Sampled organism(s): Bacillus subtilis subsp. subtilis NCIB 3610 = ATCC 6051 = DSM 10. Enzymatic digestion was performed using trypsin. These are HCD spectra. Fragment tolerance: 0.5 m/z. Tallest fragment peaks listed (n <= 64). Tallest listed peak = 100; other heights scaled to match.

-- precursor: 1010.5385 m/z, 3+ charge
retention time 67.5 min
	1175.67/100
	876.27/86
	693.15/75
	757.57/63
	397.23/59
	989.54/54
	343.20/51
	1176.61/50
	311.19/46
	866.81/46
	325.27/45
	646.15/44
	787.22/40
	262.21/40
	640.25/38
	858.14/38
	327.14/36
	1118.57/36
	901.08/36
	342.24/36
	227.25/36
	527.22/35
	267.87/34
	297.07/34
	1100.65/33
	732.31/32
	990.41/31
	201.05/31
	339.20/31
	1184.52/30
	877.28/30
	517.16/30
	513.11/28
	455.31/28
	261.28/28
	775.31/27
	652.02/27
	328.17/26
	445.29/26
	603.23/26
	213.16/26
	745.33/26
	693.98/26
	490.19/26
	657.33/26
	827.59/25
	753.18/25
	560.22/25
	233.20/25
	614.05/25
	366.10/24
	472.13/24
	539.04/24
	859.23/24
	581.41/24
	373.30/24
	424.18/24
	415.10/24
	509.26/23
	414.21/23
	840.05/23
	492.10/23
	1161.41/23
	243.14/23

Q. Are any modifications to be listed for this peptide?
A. Modifications to report: none.

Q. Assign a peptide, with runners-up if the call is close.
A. GKLDILFANAGIGNFLPLGEITEEQVDR - 99%

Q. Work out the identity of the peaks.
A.
1175.67,y10
876.27,y7
693.15,b14(2+) or y12(2+)
989.54,y8
1176.61,y10 M+1
646.15,y5
787.22,b7
640.25,b6
1118.57,y9
527.22,b5
1100.65,b11
990.41,y8 M+1
877.28,y7 M+1
517.16,y4
775.31,y6
509.26,b5-H2O
414.21,b4

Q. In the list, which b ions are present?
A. b4, b5, b6, b7 and b11.

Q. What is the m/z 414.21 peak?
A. The peak at m/z 414.21 belongs to b4, i.e. the first 4 residues (GKLD), charge 1+.

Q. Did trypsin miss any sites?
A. The missed-cleavage count is 1, with no cut after K2.